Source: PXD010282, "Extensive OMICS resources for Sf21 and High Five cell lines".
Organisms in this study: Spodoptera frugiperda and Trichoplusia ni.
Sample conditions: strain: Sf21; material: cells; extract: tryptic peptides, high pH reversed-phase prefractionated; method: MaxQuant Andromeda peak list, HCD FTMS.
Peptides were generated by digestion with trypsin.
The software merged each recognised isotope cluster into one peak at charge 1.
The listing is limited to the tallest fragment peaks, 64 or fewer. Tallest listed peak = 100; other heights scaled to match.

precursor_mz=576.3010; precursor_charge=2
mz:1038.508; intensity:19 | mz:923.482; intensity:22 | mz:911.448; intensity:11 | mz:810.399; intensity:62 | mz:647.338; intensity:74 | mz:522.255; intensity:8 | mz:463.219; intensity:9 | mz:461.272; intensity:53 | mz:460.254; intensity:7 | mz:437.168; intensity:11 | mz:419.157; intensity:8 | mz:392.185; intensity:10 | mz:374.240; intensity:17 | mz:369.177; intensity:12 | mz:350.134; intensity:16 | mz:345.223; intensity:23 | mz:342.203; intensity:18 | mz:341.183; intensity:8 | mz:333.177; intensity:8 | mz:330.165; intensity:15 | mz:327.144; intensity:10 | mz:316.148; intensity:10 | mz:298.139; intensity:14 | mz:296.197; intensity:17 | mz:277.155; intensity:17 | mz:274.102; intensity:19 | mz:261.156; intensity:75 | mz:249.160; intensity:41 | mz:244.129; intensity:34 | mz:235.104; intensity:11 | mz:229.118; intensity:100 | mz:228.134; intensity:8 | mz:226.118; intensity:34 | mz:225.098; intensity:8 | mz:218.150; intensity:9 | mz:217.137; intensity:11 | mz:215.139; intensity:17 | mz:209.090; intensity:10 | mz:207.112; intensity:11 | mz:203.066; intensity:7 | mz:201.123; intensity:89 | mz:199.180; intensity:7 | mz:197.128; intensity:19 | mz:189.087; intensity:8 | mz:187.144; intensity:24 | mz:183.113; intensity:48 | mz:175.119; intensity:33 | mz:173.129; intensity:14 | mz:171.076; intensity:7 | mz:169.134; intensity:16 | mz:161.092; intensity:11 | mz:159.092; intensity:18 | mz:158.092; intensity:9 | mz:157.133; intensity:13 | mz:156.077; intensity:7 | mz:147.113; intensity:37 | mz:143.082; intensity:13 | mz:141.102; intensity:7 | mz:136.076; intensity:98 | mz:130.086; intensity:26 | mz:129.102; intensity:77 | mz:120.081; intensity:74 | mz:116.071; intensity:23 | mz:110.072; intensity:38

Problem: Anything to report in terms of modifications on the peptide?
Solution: The answer is no.

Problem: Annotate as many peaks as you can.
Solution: 147.113 -> y1; 261.156 -> y2; 374.240 -> y3; 461.272 -> y4; 647.338 -> y6; 810.399 -> y7; 923.482 -> y8; 1038.508 -> y9; 229.118 -> b2; 342.203 -> b3; 129.102 -> y1-H2O; 130.086 -> y1-NH3; 244.129 -> y2-NH3; 201.123 -> a2; 203.066 -> internal-DS; 228.134 -> internal-LN; 249.160 -> internal-LY-CO; 274.102 -> internal-ADS; 277.155 -> internal-LY; 298.139 -> internal-DSL-H2O; 316.148 -> internal-DSL; 350.134 -> internal-YAD; 392.185 -> internal-DLY; 437.168 -> internal-YADS; 463.219 -> internal-DLYA; 136.076 -> Imm-Y

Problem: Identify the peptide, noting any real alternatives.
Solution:
  LDLYADSLNK - very strong

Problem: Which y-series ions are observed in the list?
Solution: y1, y2, y3, y4, y6, y7, y8 and y9.